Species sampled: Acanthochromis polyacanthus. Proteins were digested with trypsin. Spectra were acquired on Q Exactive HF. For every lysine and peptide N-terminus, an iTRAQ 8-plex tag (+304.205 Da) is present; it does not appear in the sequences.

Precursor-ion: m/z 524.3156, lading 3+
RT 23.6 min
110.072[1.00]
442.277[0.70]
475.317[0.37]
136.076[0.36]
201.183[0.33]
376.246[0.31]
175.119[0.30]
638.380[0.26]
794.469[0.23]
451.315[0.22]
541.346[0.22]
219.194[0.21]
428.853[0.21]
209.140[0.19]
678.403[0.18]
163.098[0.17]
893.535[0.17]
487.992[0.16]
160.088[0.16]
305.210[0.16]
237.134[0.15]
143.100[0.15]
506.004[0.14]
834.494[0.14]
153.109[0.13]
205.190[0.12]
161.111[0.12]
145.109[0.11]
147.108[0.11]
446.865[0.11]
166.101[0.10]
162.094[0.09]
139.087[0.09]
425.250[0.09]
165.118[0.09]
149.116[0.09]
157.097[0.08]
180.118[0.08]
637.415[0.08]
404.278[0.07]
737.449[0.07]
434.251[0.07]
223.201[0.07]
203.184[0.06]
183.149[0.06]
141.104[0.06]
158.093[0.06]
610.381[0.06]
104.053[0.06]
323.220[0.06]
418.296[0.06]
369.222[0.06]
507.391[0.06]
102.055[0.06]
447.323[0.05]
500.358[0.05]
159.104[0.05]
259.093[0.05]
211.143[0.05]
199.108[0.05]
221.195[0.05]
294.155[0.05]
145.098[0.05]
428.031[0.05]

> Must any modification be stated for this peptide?
None to report.

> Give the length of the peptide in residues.
12 residues long.

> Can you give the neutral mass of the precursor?
1569.925 Da, where the mass equals 3 times (m/z − 1.00728).

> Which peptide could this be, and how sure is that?
AVYVGVHVPLGR
Estimated confidence: 0.99
Close rivals: none found

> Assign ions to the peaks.
| m/z | ion |
|---|---|
| 110.072 | Imm-H |
| 136.076 | Imm-Y |
| 157.097 | int VG |
| 158.093 | y1-NH3 |
| 175.119 | y1 |
| 183.149 | int PL-CO |
| 209.140 | int VH-CO |
| 211.143 | int PL |
| 237.134 | int VH |
| 294.155 | int GVH |
| 305.210 | cleaved tag |
| 376.246 | b1 |
| 425.250 | y4-NH3 |
| 442.277 | y4 |
| 447.323 | a2 |
| 475.317 | b2 |
| 541.346 | y5 |
| 610.381 | a3 |
| 638.380 | b3 |
| 678.403 | y6 |
| 737.449 | b4 |
| 794.469 | b5 |
| 834.494 | y8 |
| 893.535 | b6 |

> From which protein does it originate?
Anion exchange protein (A0A3Q1FYG3), residues 50 to 61; the same sequence is also encoded elsewhere (other genes: 3).

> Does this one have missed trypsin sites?
None.

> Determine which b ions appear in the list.
b1, b2, b3, b4, b5 and b6.